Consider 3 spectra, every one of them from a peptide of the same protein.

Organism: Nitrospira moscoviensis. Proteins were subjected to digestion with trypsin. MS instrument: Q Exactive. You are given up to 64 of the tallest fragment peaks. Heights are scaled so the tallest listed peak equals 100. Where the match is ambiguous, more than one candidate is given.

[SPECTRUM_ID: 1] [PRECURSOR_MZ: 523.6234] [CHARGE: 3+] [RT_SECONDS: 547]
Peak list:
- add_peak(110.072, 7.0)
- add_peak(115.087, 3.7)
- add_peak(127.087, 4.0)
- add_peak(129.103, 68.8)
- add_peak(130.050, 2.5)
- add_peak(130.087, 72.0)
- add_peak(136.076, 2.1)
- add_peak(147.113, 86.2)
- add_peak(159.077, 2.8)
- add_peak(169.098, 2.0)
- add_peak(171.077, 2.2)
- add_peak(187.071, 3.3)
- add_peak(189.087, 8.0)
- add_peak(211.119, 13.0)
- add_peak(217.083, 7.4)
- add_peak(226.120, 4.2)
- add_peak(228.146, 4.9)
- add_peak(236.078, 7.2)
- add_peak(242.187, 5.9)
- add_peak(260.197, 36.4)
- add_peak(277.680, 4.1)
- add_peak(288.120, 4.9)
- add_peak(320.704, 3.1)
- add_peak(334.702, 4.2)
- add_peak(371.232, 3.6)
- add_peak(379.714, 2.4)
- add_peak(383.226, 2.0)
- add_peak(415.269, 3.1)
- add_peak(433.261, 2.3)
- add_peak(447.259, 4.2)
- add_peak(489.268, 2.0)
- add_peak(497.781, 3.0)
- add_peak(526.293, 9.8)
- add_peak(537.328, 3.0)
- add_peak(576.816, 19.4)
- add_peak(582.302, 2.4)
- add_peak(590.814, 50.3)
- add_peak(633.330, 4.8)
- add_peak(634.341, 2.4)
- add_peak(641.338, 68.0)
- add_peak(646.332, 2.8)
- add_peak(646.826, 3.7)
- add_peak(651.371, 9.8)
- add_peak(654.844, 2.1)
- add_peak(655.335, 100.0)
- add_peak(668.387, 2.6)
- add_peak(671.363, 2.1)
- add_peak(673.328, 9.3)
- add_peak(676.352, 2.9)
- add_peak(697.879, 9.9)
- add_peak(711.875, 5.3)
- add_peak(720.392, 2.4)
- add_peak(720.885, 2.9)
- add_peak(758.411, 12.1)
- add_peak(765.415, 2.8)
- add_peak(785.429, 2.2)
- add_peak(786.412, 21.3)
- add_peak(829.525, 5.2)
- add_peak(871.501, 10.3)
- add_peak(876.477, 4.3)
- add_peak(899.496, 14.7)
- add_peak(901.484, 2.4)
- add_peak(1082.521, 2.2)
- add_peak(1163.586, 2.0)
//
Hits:
#1 ARIGRNPQTGEEIK (confidence 0.99)
Fragment matches: {"147.113": "y1", "260.197": "y2", "676.352": "y6", "671.363": "y12++", "228.146": "b2", "277.680": "b5++", "334.702": "b6++", "383.226": "b7++", "447.259": "b8++", "497.781": "b9++", "526.293": "b10++", "590.814": "b11++", "655.335": "b12++", "711.875": "b13++", "129.103": "y1-H2O", "130.087": "y1-NH3", "242.187": "y2-H2O", "371.232": "y3-H2O", "211.119": "b2-NH3", "537.328": "b5-NH3", "651.371": "b6-NH3", "876.477": "b8-NH3", "489.268": "b9-NH3++", "1163.586": "b11-NH3", "582.302": "b11-NH3++", "646.332": "b12-H2O++", "646.826": "b12-NH3++", "159.077": "internal TG", "187.071": "internal GE", "226.120": "internal PQ", "288.120": "internal TGE"}

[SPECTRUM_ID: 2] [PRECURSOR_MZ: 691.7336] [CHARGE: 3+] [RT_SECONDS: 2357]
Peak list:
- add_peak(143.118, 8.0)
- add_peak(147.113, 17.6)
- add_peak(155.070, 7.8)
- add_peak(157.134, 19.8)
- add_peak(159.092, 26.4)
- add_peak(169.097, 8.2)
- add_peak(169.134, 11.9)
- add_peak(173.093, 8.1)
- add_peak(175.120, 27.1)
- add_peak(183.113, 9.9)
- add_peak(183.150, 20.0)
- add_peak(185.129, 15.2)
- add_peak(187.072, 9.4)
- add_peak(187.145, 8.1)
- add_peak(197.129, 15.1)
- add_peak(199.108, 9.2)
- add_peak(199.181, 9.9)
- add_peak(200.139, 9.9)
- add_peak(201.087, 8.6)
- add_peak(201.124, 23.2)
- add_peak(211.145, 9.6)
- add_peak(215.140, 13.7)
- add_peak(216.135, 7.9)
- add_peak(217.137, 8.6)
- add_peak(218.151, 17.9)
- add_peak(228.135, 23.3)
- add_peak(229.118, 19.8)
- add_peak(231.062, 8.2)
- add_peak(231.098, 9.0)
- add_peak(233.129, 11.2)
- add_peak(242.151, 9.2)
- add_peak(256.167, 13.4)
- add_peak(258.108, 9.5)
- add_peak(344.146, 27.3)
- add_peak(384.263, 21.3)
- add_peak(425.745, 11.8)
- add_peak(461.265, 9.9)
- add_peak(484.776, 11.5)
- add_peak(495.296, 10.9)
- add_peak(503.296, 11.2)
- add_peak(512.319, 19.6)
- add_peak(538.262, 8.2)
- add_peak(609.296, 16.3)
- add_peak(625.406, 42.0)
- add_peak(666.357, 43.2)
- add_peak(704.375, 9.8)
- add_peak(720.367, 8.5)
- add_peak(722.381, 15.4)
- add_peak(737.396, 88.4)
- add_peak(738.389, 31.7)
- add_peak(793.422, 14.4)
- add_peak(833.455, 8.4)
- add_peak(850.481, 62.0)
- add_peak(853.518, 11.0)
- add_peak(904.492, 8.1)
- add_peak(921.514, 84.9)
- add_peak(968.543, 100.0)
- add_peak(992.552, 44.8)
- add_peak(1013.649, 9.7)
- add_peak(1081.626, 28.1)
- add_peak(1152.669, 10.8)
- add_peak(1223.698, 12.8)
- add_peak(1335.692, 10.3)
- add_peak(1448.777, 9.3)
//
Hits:
#1 KGVVQILDDLAALAYREAK (confidence 0.99)
Fragment matches: {"147.113": "y1", "218.151": "y2", "503.296": "y4", "666.357": "y5", "737.396": "y6", "850.481": "y7", "425.745": "y7++", "921.514": "y8", "461.265": "y8++", "992.552": "y9", "1335.692": "y12", "1448.777": "y13", "384.263": "b4", "512.319": "b5", "625.406": "b6", "853.518": "b8", "968.543": "b9", "484.776": "b9++", "1081.626": "b10", "1152.669": "b11", "1223.698": "b12", "200.139": "y2-H2O", "201.124": "y2-NH3", "720.367": "y6-NH3", "833.455": "y7-NH3", "904.492": "y8-NH3", "169.097": "b2-NH3", "495.296": "b5-NH3", "157.134": "internal LA-CO", "173.093": "internal EA-CO", "185.129": "internal LA", "201.087": "internal EA", "228.135": "internal VQ", "229.118": "internal LD", "231.062": "internal DD", "242.151": "internal QI", "256.167": "internal GVV", "344.146": "internal LDD"}

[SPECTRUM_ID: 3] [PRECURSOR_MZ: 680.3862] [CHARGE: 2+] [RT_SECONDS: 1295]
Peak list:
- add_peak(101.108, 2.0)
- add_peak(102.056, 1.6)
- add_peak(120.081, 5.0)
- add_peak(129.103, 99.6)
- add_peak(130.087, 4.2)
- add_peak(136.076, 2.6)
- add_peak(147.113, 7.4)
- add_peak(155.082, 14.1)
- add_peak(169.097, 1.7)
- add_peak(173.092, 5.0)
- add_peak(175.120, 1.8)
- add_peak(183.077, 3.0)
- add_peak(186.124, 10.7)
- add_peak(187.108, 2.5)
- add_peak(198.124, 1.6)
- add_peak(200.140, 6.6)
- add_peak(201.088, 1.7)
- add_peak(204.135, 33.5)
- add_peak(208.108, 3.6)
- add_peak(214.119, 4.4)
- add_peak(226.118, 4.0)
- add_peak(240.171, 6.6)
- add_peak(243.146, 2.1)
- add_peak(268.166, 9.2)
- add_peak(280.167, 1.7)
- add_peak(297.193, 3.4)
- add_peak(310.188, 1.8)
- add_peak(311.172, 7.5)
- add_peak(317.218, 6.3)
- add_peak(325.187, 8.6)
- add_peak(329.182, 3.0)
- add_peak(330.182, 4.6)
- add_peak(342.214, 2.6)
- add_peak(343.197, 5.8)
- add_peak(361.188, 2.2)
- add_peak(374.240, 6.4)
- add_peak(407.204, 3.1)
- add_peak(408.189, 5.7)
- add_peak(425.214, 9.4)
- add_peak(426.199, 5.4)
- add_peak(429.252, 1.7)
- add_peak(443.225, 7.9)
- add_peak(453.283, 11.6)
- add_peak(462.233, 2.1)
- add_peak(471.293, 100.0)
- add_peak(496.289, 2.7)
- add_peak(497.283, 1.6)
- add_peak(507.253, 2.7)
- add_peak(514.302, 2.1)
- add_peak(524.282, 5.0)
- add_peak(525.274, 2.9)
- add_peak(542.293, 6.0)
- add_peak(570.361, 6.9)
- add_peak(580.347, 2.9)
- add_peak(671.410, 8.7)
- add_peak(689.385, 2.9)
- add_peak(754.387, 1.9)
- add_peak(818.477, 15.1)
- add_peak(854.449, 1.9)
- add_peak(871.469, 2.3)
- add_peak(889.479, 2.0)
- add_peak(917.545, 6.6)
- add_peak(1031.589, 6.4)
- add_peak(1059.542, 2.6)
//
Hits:
#1 EAKNVFTVPGIGK (confidence 0.99)
Fragment matches: {"147.113": "y1", "204.135": "y2", "317.218": "y3", "374.240": "y4", "471.293": "y5", "570.361": "y6", "671.410": "y7", "818.477": "y8", "917.545": "y9", "1031.589": "y10", "580.347": "y11++", "201.088": "b2", "329.182": "b3", "443.225": "b4", "542.293": "b5", "889.479": "b8", "129.103": "y1-H2O", "130.087": "y1-NH3", "186.124": "y2-H2O", "187.108": "y2-NH3", "183.077": "b2-H2O", "311.172": "b3-H2O", "425.214": "b4-H2O", "426.199": "b4-NH3", "524.282": "b5-H2O", "871.469": "b8-H2O", "102.056": "a1", "173.092": "a2", "514.302": "a5", "155.082": "internal PG", "200.140": "internal AK", "214.119": "internal NV", "243.146": "internal KN", "268.166": "internal PGI", "325.187": "internal PGIG", "342.214": "internal KNV", "361.188": "internal NVF", "462.233": "internal NVFT", "101.108": "K immonium", "120.081": "F immonium"}

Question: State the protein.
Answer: Viral histone-like protein (hupB, A0A0K2GIF8).

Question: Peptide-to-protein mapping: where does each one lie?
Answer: KGVVQILDDLAALAYREAK (23-41), EAKNVFTVPGIGK (39-51), ARIGRNPQTGEEIK (59-72).

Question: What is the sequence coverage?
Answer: 43 of its 96 residues (45%).